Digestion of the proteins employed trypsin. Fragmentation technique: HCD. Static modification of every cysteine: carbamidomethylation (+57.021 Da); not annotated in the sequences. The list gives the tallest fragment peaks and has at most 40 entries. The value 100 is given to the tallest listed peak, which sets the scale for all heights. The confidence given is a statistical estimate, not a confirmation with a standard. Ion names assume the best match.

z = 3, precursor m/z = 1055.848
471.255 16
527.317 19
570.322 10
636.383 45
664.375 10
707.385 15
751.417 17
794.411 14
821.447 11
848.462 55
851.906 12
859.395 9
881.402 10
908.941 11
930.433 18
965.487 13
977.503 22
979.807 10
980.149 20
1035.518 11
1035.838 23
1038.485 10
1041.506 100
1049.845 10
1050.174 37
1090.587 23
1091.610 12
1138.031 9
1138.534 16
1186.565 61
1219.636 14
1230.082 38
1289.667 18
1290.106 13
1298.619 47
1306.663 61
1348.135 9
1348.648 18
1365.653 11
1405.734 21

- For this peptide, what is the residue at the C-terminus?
  Residue: arginine (R).

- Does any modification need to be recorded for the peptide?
  Yes, report carbamylation on the N-terminus.

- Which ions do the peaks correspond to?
  - y5, 636.383
- y6, 751.417
- y7, 848.462
- y8, 977.503
- y9, 1090.587
- y10, 1219.636
- y11, 1306.663
- y12, 1405.734
- y14++, 851.906
- y20++, 1138.031
- y21++, 1186.565
- y22++, 1230.082
- y23++, 1298.619
- y24++, 1348.135
- b4, 471.255
- b5, 570.322
- b6, 707.385
- b7, 794.411
- b10, 1035.518
- b17++, 930.433
- b19++, 1038.485
- y23-NH3++, 1290.106
- prec-H2O+++, 1049.845
- prec-NH3+++, 1050.174
- y20++ isotope, 1138.534
- y24++ isotope, 1348.648

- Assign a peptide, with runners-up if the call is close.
  1. [+43.0058]-IDAKVHSPSGAVEECHVSELEPDKYAVR [0.99]

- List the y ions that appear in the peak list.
  y5, y6, y7, y8, y9, y10, y11, y12, y14, y20, y21, y22, y23 and y24.